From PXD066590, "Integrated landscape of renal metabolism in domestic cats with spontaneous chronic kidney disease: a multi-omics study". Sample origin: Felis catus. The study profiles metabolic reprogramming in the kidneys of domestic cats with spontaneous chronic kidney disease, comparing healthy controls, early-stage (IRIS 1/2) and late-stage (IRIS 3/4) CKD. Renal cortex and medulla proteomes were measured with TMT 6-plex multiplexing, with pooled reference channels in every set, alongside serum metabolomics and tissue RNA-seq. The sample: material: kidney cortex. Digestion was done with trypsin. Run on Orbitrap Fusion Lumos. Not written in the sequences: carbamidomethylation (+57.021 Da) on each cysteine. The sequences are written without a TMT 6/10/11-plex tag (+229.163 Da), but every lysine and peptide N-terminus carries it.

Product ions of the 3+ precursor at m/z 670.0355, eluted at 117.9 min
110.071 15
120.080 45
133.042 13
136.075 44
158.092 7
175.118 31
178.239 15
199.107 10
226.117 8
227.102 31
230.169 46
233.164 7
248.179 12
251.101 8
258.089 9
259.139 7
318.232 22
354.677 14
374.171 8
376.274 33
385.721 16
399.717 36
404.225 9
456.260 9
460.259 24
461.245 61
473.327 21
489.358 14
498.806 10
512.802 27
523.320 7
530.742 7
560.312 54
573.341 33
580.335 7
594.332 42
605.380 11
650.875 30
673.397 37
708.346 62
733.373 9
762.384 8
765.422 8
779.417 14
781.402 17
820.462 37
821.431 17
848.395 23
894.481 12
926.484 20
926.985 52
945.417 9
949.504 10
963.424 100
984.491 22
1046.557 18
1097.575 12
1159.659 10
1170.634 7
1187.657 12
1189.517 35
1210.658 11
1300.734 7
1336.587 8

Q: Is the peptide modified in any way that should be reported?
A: No, none to report.

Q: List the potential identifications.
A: GPREEIIYLPCIYR (prob. 99%)

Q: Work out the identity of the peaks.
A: 133.042 is imm C(cam), 136.075 is imm Y, 158.092 is y1-NH3, 175.118 is y1, 230.169 is cleaved tag, 354.677 is y5^2, 399.717 is b5^2, 456.260 is b6^2, 512.802 is b7^2, 523.320 is b3-NH3, 594.332 is b8^2, 650.875 is b9^2, 708.346 is y5, 779.417 is b11^2, 781.402 is b5-NH3, 821.431 is y6, 894.481 is b6-NH3, 984.491 is y7, 1097.575 is y8, 1159.659 is a8, 1170.634 is b8-NH3, 1187.657 is b8, 1210.658 is y9, 1300.734 is b9

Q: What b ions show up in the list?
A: b5, b6, b7, b8, b9 and b11.

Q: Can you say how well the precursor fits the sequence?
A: m/z calculated: 670.0344. Resulting error: +1.6 ppm.

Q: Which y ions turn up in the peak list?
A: y1, y5, y6, y7, y8 and y9.

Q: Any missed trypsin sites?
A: The sequence shows 1: after R3.